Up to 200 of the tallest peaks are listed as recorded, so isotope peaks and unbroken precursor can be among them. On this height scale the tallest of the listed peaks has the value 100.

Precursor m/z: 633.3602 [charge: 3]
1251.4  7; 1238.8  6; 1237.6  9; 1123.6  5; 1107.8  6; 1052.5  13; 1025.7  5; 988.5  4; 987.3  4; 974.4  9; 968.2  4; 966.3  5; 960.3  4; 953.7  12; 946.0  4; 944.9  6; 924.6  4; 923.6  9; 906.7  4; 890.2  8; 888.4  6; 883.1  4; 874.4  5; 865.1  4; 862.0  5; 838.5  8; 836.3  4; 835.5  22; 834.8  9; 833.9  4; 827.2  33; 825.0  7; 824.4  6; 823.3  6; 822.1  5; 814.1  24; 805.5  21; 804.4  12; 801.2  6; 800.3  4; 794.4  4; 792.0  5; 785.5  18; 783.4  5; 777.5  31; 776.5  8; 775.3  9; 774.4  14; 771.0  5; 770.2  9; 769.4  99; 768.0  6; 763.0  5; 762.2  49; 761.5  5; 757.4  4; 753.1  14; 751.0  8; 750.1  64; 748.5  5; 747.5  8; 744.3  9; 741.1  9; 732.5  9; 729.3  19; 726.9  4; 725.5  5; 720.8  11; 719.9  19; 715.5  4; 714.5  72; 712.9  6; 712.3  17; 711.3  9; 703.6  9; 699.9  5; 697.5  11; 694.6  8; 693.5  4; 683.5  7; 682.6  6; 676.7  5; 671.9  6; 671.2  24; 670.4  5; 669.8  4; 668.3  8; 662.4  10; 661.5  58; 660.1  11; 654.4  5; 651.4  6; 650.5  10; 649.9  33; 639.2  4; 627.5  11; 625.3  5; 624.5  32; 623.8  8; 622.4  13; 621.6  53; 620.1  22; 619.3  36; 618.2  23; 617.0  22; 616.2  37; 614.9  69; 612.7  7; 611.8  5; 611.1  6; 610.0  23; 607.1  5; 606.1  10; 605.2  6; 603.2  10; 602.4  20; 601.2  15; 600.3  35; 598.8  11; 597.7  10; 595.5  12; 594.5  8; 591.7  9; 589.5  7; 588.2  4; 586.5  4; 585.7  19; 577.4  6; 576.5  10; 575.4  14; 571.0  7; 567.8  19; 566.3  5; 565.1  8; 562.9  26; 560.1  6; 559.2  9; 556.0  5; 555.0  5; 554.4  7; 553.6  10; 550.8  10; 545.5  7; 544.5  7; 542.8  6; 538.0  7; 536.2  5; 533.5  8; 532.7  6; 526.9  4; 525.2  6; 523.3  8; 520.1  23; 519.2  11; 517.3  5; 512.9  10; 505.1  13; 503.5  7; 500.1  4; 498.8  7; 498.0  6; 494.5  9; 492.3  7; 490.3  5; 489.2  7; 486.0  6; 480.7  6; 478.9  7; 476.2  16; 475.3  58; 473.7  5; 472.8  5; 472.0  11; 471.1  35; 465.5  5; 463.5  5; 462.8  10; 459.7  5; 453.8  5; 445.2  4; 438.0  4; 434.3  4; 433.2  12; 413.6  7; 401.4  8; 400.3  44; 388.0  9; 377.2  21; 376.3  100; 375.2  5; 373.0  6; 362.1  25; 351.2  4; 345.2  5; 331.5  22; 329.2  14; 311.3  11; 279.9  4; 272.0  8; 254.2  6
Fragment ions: 376.3 y1 +K(+229.16), 475.3 y2 +V, 661.5 y3 +W, 774.4 y4 +L, 388.0 y4 2+, 649.9 y9 2+, 714.5 y10 2+ +E, 750.1 y11 2+ +A, 785.5 y12 2+ +A, 814.1 y13 2+ +G, 329.2 b4, 400.3 b5 +A, 600.3 b7 +AE, 562.9 b12 2+, 1237.6 b13 +L, 619.3 b13 2+, 762.2 b15 2+ +WV, 254.2 b3-H2O, 753.1 b15-H2O 2+, 627.5 precursor-H2O 3+, 377.2 y1 M+1, 401.4 b5 M+1, 476.2 y2 M+1, 601.2 b7 M+1, 662.4 y3 M+1, 775.3 y4 M+1, 1238.8 b13 M+1
Hits:
1. (+42.01)-GATGAAEPLQSVLWVK(+229.16) (secure)
Theoretical neutral mass: 1897.0512 Da
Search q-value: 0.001
Protein: Ceramide kinase (CERK, Q8TCT0)
Observed mass: 1897.059 Da
Order not shown by the fragments: G1-T3, P8-V12

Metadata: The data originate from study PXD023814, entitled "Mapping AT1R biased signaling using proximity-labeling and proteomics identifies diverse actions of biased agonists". The sample material stems from Homo sapiens. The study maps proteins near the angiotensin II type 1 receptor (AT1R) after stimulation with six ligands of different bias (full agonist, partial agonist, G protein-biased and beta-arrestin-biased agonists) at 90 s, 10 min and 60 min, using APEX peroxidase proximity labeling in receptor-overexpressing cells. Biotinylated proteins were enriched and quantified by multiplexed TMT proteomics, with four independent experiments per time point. Sample conditions: material: cells (streptavidin-enriched proximity-labeled proteins); genotype: doxycycline-inducible AT1R-APEX overexpression; extract: biotin-streptavidin enrichment; method: TMT multiplexed labeling, Orbitrap. Digestion was done with trypsin. For these spectra the fragmentation method was CID. Fragment masses are of low resolution, good to about 0.5 m/z.